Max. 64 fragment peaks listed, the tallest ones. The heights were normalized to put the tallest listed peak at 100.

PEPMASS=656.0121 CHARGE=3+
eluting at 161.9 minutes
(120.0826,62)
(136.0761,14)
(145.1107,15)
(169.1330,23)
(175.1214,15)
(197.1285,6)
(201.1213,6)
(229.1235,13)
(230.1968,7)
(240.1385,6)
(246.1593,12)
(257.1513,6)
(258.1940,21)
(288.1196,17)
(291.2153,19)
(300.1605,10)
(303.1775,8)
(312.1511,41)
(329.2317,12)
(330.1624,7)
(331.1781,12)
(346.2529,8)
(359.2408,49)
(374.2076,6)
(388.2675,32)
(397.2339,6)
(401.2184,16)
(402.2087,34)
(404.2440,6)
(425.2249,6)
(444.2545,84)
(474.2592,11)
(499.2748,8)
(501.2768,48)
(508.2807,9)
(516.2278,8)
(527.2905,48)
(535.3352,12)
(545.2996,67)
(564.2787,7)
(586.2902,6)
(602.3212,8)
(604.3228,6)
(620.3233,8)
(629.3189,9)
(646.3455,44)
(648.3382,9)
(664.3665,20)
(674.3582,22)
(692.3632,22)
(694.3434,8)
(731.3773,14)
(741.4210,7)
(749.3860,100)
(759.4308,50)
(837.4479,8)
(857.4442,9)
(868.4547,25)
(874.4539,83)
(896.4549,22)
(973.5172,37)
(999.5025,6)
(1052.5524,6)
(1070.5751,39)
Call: [+144.1021]-LADTFGFPVDLTADIAR, high, 99%
PTMs: an iTRAQ 4-plex tag on the N-terminus
Formula: C87[13C]3H140N21[15N]O27
Precursor mass error: -9.4 ppm
Bond coverage: 15 of 16
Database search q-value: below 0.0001
Residues the ladder does not order: T12-A13
Assigned peaks: 175.1214: y(1); 246.1593: y(2); 359.2408: y(3); 474.2592: y(4); 646.3455: y(6); 759.4308: y(7); 874.4539: y(8); 973.5172: y(9); 1070.5751: y(10); 258.1940: b(1); 329.2317: b(2); 444.2545: b(3); 545.2996: b(4); 692.3632: b(5); 749.3860: b(6); 896.4549: b(7); 229.1235: y(4)-NH3++; 629.3189: y(6)-NH3; 741.4210: y(7)-H2O; 857.4442: y(8)-NH3; 1052.5524: y(10)-H2O; 527.2905: b(4)-H2O; 674.3582: b(5)-H2O; 731.3773: b(6)-H2O; 230.1968: a(1); 868.4547: a(7); 169.1330: int. PV-CO; 197.1285: int. PV; 312.1511: int. PVD; 330.1624: int. DLT; 120.0826: imm F

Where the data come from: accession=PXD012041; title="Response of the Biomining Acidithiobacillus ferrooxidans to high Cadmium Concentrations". Biological source: Acidithiobacillus ferrooxidans ATCC 53993. Conditions of this sample: strain: ATCC 53993; material: cells; itraq mix: control (114), adapted to 100 mM CdSO4 (115), 60 min shock in 75 mM CdSO4 (116). Digested with trypsin. Run on TripleTOF 5600.